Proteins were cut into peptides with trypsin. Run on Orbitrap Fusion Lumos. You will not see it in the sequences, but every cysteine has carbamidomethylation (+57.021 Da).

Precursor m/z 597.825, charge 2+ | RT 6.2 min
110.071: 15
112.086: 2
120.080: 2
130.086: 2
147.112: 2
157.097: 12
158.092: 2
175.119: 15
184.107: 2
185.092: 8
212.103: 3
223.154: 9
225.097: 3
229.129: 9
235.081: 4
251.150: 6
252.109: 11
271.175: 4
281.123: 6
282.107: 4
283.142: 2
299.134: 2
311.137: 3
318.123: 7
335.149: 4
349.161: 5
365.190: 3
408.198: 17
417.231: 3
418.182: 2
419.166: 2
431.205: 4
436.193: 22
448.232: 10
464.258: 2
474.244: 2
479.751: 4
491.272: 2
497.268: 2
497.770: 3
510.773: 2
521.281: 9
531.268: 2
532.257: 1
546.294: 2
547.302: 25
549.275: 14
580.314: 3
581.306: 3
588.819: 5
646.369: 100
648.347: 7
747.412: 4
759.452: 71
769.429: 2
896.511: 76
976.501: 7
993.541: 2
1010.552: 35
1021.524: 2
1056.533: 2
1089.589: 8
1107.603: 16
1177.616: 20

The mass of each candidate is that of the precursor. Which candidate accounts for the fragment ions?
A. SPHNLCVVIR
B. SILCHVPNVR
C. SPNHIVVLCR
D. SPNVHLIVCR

Option C.

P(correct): 99%
Fragment matches:
| m/z | ion |
|---|---|
| 110.07 | Imm-H |
| 112.09 | Imm-R-NH3 |
| 157.10 | a2 |
| 158.09 | y1-NH3 |
| 175.12 | y1 |
| 184.11 | internal-PN-CO |
| 185.09 | b2 |
| 212.10 | internal-PN |
| 223.15 | internal-HI-CO |
| 251.15 | internal-HI |
| 252.11 | internal-NH |
| 281.12 | b3-H2O |
| 282.11 | b3-NH3 |
| 299.13 | b3 |
| 318.12 | y2-NH3 |
| 335.15 | y2 |
| 349.16 | internal-PNH |
| 365.19 | internal-NHI |
| 408.20 | a4 |
| 418.18 | b4-H2O |
| 419.17 | b4-NH3 |
| 431.21 | y3-NH3 |
| 436.19 | b4 |
| 448.23 | y3 |
| 464.26 | internal-NHIV |
| 497.27 | y8-NH3^2 |
| 497.77 | y8-NH3^2+i |
| 510.77 | b9^2 |
| 521.28 | a5 |
| 531.27 | b5-H2O |
| 547.30 | y4 |
| 549.28 | b5 |
| 588.82 | precursor-H2O^2 |
| 646.37 | y5 |
| 648.35 | b6 |
| 747.41 | b7 |
| 759.45 | y6 |
| 896.51 | y7 |
| 1010.55 | y8 |
| 1107.60 | y9 |